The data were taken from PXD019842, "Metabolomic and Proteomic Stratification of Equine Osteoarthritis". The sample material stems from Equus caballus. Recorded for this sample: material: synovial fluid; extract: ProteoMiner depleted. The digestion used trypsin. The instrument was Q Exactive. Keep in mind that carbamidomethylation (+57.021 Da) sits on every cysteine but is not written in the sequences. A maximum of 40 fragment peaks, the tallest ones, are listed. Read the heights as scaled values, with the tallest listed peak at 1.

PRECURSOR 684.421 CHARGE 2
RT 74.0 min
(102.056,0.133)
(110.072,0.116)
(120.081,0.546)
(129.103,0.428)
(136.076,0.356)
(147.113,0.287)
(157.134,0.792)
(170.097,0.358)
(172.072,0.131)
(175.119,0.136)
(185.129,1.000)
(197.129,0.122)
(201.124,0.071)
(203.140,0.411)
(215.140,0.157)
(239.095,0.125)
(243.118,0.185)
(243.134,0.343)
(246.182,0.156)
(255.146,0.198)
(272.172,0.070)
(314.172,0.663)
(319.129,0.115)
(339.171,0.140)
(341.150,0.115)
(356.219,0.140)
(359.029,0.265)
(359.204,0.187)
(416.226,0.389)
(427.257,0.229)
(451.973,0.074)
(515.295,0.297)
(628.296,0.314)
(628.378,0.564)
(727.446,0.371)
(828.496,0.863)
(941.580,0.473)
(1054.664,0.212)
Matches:
1) ALELLTVLVGSPR [very high]
Mods: none
Share of listed intensity explained: 64%
Bonds covered: 11 of 12
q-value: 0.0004
Protein: Galactokinase 1 (GALK1, F7DHW2)
Position in protein: 56-68
Organism: Equus caballus
Neutral mass: 1366.827 Da
Residues the ladder does not order: A1-L2
Fragment assignments: 185.13 (b2) | 828.50 (y8) | 157.13 (a2) | 314.17 (b3) | 628.38 (y6) | 941.58 (y9) | 416.23 (y4) | 727.45 (y7) | 243.13 (internal LE) | 515.30 (y5) | 427.26 (b4) | 1054.66 (y10) | 255.15 (y2-NH3) | 359.20 (y3) | 215.14 (internal LT) | 356.22 (internal LEL) | 175.12 (y1) | 102.06 (imm(E)) | 197.13 (internal LT-H2O) | 201.12 (internal TV) | 272.17 (y2)